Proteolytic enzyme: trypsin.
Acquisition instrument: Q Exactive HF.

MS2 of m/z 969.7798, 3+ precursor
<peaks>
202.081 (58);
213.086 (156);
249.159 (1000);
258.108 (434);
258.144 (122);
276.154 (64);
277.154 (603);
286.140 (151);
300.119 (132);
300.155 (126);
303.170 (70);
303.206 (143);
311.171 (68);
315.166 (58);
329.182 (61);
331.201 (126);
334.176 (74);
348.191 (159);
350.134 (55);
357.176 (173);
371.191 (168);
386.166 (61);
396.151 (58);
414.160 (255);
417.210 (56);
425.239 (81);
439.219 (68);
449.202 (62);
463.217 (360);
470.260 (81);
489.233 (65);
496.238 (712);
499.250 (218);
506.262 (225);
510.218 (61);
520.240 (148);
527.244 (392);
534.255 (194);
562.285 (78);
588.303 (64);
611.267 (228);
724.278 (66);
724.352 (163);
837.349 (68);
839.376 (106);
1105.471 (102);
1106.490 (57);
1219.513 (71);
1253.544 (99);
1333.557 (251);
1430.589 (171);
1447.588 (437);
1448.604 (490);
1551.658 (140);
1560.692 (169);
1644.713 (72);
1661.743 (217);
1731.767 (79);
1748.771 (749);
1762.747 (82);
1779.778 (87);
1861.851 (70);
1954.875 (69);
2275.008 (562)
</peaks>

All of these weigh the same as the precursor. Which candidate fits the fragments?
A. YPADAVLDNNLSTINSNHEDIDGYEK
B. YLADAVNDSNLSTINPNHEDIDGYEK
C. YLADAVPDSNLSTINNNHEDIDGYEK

C
For the b and y ions, the match counts are 8 for A, 14 for B and 18 for C.

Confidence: very high, 99%
Assigned peaks: y2 at 276.154 | y3 at 439.219 | y4 at 496.238 | y5 at 611.267 | y6 at 724.352 | y7 at 839.376 | y9 at 1105.471 | y10 at 1219.513 | y11 at 1333.557 | y13 at 1560.692 | y14 at 1661.743 | y15 at 1748.771 | y16 at 1861.851 | y20 at 2275.008 | b2 at 277.154 | b3 at 348.191 | b4 at 463.217 | b5 at 534.255 | y2-18 at 258.144 | y12-17 at 1430.589 | y14-17 at 1644.713 | a2 at 249.159 | a5 at 506.262 | internal-SN at 202.081 | internal-PD at 213.086 | internal-ADA at 258.108 | internal-DAV at 286.140 | internal-PDS at 300.119 | internal-LAD at 300.155 | internal-TIN-18 at 311.171 | internal-SNL at 315.166 | internal-TIN at 329.182 | internal-GYE at 350.134 | internal-ADAV at 357.176 | internal-LADA at 371.191 | internal-PDSN at 414.160 | internal-IDGY at 449.202 | internal-PDSNL at 527.244